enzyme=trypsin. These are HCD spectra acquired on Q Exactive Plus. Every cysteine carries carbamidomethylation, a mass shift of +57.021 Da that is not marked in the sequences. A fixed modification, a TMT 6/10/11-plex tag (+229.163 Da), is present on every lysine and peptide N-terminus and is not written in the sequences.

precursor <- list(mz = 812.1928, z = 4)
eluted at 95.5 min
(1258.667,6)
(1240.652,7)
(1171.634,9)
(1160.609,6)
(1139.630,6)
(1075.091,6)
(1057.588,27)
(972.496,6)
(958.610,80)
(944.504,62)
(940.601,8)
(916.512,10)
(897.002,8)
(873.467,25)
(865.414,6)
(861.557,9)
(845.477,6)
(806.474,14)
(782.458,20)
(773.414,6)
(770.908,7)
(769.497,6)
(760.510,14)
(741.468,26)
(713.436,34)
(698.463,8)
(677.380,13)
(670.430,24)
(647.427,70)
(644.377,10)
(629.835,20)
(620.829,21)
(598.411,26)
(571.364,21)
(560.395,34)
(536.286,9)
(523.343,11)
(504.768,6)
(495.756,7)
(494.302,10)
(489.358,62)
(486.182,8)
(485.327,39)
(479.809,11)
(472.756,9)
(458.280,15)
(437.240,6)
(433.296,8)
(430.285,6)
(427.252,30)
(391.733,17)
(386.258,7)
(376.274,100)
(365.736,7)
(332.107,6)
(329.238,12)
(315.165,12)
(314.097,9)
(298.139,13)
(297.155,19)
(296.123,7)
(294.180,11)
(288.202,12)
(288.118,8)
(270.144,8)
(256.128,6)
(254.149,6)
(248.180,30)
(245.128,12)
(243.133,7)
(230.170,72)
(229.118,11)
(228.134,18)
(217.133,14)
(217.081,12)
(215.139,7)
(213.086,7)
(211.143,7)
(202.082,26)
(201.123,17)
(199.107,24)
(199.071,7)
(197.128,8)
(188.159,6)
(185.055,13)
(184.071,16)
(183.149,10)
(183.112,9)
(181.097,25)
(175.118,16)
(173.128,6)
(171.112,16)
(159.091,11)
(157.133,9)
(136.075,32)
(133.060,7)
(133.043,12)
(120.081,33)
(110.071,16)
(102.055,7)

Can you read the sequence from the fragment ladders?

With m/z 812.1928 and charge 4+, the precursor has a neutral mass of 3244.742 Da.

Start at 19.018 (water plus a proton) and follow the y series from the C-terminus:
y1 376.274: +357.256 = K(+229.16)
y2 489.358: +113.084 = L/I
y3 560.395: +71.037 = A
y4 647.427: +87.032 = S
y5 760.510: +113.083 = L/I
y6 861.557: +101.047 = T
y7 958.610: +97.053 = P
From the last y ion to the intact peptide (MH+): 2287.14 = residues left unassigned

b ladder, read from the N-terminal end, beginning with a proton (1.007):
b1 329.238: +328.231 = V with the terminal +229.16
b2 386.258: +57.020 = G
b3 485.327: +99.069 = V
b4 598.411: +113.084 = L/I
b5 713.436: +115.025 = D
b6 873.467: +160.031 = C(+57.02)
b7 944.504: +71.037 = A
b8 1057.588: +113.084 = L/I
b9 1171.634: +114.046 = N
b10 1258.667: +87.033 = S

Given the precursor mass, the b ion at 1258.667 and the y ion at 958.610 break bonds that are 1029.48 apart: residues left unassigned

These singly charged ions give only part of the sequence: VGVLDCALNS[1029.48]PTLSALK. Leu and Ile weigh the same, so both are written L.

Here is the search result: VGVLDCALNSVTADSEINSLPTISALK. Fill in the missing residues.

1029.48 Da is VTADSEINSL, whose residues add up to 1029.498.
Whole peptide: calculated 3244.763 Da, measured 3244.742.

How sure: 99%
Peak labels: 376.274 y1, 489.358 y2, 560.395 y3, 647.427 y4, 760.510 y5, 861.557 y6, 958.610 y7, 479.809 y7^2, 329.238 b1, 386.258 b2, 485.327 b3, 598.411 b4, 713.436 b5, 873.467 b6, 944.504 b7, 1057.588 b8, 1171.634 b9, 1258.667 b10, 940.601 y7-18, 1240.652 b10-18, 845.477 a6, 916.512 a7, 288.118 internal TAD, 297.155 internal LNS-18, 314.097 internal DSE-18, 315.165 internal LNS, 332.107 internal DSE, 102.055 imm. E, 133.043 imm. C(cam), 230.170 whole tag